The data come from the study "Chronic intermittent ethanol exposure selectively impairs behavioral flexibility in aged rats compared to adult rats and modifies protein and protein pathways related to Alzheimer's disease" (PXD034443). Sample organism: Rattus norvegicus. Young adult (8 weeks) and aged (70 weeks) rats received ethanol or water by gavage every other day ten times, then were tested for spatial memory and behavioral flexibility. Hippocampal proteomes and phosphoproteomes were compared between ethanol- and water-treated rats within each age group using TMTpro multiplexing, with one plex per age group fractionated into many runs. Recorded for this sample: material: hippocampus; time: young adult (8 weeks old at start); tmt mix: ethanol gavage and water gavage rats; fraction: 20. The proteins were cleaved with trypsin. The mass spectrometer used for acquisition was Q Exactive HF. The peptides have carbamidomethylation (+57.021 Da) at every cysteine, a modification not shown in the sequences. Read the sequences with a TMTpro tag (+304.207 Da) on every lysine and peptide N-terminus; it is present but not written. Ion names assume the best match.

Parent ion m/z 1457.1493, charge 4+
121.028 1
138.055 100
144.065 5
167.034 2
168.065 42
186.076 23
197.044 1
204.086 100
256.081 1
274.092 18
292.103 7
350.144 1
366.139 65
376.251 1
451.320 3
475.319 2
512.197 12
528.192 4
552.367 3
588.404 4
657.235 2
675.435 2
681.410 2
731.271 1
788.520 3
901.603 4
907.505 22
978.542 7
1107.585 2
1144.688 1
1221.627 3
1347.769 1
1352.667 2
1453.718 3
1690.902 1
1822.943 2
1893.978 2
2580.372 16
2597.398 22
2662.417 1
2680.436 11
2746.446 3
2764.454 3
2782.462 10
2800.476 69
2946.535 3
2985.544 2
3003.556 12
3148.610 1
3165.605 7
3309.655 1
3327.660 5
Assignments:
451.320	y1
552.367	y2
681.410	y3
907.505	y5
978.542	y6
1107.585	y7
1221.627	y8
1352.667	y9
1453.718	y10
376.251	b1
475.319	b2
588.404	b3
675.435	b4
788.520	b5
901.603	b6
1144.688	b8
1690.902	b13
138.055	oxonium HexNAc fragment
144.065	oxonium HexNAc fragment
168.065	oxonium HexNAc-2H2O
186.076	oxonium HexNAc-H2O
204.086	oxonium HexNAc
274.092	oxonium NeuAc-H2O
292.103	oxonium NeuAc
366.139	oxonium HexHexNAc
512.197	oxonium HexHexNAcFuc
528.192	oxonium Hex2HexNAc
657.235	oxonium HexHexNAcNeuAc
2597.398	Y0
2800.476	Y1
2946.535	Y1+Fuc
3003.556	Y2
3165.605	Y3
3327.660	Y4
Best candidate: AVISLLNETMNEAPEETK carrying about 3227 Da of N-glycan of unsettled composition, taking the precursor as the M+1 isotope peak [highly likely, 90%]
Precursor neutral mass: 5824.568 Da